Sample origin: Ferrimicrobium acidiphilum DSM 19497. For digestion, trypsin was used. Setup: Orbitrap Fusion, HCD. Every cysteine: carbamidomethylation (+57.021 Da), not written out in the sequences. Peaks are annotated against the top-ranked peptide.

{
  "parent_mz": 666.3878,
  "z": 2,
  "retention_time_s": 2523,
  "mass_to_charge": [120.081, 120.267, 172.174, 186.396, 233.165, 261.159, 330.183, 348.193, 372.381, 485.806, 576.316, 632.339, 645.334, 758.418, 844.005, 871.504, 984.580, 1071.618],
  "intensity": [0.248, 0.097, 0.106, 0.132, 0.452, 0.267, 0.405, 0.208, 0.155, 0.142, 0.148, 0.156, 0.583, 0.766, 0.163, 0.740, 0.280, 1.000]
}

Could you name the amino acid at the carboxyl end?
Arginine [R].

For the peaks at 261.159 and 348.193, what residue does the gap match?
Measured gap 87.034 versus residue mass 87.032: a match to serine (S).

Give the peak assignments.
645.334 -> y5 | 758.418 -> y6 | 871.504 -> y7 | 984.580 -> y8 | 1071.618 -> y9 | 261.159 -> b2 | 348.193 -> b3 | 330.183 -> b3-H2O | 233.165 -> a2 | 120.081 -> imm(F)

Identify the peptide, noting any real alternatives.
LFSILLDQLNR (prob. 0.99)